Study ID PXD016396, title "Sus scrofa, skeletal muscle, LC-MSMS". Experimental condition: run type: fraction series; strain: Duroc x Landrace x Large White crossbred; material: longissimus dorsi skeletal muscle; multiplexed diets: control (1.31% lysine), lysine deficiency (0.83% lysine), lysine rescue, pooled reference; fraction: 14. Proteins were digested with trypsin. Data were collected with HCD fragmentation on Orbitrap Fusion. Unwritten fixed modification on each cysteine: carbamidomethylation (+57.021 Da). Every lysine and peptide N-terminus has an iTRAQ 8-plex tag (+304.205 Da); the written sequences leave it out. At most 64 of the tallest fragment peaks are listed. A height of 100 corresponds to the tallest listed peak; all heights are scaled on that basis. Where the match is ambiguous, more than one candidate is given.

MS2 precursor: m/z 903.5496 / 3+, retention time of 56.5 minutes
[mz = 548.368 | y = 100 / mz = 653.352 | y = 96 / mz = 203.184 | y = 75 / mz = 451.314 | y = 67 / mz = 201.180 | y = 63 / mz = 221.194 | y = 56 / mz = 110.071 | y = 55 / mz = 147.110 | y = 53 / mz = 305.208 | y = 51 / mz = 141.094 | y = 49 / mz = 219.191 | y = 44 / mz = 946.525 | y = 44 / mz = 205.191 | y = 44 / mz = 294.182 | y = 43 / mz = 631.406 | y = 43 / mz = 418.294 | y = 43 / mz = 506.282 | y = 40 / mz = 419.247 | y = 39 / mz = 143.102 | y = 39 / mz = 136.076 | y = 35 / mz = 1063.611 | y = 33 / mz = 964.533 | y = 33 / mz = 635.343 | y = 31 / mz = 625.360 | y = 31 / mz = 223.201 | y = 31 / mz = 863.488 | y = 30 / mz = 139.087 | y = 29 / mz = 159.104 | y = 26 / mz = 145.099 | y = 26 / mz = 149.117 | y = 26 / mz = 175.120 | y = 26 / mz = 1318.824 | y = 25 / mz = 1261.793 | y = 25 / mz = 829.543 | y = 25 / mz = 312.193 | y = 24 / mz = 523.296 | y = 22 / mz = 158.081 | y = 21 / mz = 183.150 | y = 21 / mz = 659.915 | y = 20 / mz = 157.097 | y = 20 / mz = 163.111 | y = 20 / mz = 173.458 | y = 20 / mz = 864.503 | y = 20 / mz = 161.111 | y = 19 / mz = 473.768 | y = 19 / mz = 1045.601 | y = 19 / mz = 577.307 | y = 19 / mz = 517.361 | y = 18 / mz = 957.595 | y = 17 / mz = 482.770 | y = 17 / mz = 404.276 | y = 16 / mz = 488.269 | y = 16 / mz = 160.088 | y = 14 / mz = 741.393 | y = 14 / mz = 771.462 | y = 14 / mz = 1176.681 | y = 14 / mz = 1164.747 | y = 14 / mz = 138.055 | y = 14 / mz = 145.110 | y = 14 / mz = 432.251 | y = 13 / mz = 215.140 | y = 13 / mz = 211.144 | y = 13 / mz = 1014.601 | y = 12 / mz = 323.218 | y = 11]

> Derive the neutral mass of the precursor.
The neutral mass is 2707.627 Da, from (m/z − 1.00728) × 3.

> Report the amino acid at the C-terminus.
Lysine (K)

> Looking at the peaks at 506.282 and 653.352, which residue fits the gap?
Gap: 147.070 | Match: phenylalanine (F) | Residue mass: 147.068

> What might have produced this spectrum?
NSFPITVITLGPPSKPK
Posterior probability: 0.99

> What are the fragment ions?
  451.314 y1
  488.269 b2-H2O
  506.282 b2
  548.368 y2
  625.360 a3
  631.406 y6^2+
  635.343 b3-H2O
  653.352 b3
  659.915 y7^2+
  863.488 b5
  946.525 b6-H2O
  964.533 b6
  1045.601 b7-H2O
  1063.611 b7
  1164.747 y5
  1176.681 b8
  1261.793 y6
  1318.824 y7